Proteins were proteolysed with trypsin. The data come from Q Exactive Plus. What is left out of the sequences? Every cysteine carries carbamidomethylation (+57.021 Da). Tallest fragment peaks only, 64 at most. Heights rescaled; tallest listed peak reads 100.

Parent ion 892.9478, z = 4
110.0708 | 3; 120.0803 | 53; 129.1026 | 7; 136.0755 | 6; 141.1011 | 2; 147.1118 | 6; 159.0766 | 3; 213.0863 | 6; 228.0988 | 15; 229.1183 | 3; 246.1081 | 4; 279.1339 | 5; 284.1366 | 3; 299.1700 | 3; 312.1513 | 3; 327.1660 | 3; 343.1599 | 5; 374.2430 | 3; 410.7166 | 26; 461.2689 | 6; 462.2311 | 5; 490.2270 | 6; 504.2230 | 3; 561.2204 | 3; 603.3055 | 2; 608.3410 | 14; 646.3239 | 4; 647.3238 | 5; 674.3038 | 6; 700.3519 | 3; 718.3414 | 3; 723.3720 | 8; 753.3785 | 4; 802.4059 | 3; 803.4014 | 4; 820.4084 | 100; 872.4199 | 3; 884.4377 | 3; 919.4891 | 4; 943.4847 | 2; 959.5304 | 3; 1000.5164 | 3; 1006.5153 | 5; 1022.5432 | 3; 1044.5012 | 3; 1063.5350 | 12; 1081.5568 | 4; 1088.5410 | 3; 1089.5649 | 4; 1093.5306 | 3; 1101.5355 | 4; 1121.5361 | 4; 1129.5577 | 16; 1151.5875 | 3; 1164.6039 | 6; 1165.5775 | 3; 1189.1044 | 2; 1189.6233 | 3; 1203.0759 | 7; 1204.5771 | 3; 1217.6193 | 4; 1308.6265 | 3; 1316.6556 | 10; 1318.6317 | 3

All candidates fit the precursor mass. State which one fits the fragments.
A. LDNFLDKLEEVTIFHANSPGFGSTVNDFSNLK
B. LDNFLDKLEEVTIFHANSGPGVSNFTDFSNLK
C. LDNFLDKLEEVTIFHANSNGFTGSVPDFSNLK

Answer: C (LDNFLDKLEEVTIFHANSNGFTGSVPDFSNLK).

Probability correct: 99%
Peak annotations: 110.0708 -> imm. H, 120.0803 -> imm. F, 129.1026 -> y(1)-H2O, 147.1118 -> y(1), 159.0766 -> int TG, 213.0863 -> int PD, 228.0988 -> int TGS-H2O, 229.1183 -> b(2), 246.1081 -> int TGS, 343.1599 -> b(3), 374.2430 -> y(3), 410.7166 -> y(7)²⁺, 461.2689 -> y(4), 462.2311 -> a(4), 490.2270 -> b(4), 603.3055 -> b(5), 608.3410 -> y(5), 647.3238 -> y(12)-H2O²⁺, 700.3519 -> b(12)-H2O²⁺, 718.3414 -> b(6), 723.3720 -> y(6), 753.3785 -> b(20)³⁺, 802.4059 -> b(21)³⁺, 803.4014 -> y(7)-NH3, 820.4084 -> y(7), 919.4891 -> y(8), 943.4847 -> b(16)²⁺, 959.5304 -> b(8), 1000.5164 -> b(17)²⁺, 1006.5153 -> y(9), 1063.5350 -> y(10), 1088.5410 -> b(9), 1129.5577 -> b(20)²⁺, 1164.6039 -> y(11), 1203.0759 -> b(21)²⁺, 1217.6193 -> b(10), 1316.6556 -> b(11)